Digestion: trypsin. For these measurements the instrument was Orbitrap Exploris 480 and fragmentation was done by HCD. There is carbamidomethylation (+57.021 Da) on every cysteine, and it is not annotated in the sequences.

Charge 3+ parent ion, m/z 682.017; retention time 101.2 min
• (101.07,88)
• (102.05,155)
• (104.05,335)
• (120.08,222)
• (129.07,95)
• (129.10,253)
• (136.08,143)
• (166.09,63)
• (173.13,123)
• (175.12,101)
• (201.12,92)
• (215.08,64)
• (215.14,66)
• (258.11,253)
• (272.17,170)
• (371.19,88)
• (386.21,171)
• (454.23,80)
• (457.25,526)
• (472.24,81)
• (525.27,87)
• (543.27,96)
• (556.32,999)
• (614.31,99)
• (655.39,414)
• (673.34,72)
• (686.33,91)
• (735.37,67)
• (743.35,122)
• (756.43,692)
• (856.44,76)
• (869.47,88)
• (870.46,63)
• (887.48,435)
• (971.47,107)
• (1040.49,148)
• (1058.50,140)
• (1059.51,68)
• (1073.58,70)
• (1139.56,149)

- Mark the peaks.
  175.12,y1 +R
272.17,y2 +P
386.21,y3 +N
457.25,y4 +A
556.32,y5 +V
655.39,y6 +V
756.43,y7 +T
887.48,y8 +M
1073.58,y10 +SV
129.07,b2 +AG
258.11,b3 +E
371.19,b4 +L
472.24,b5 +T
543.27,b6 +A
614.31,b7 +A
743.35,b8 +E
856.44,b9 +L
971.47,b10 +D
1058.50,b11 +S
869.47,y8-18
870.46,y8-17
454.23,b5-18
525.27,b6-18
1040.49,b11-18
1139.56,b12-18
101.07,a2
173.13,TV-28 internal
201.12,TV internal
215.14,LT internal
102.05,immonium E
104.05,immonium M

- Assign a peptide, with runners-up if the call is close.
  * AGELTAAELDSVMTVVANPR (99%)

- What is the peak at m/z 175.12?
  m/z 175.12 is due to y1, that is, the last residue (R), charge 1+.

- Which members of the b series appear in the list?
  b2, b3, b4, b5, b6, b7, b8, b9, b10 and b11.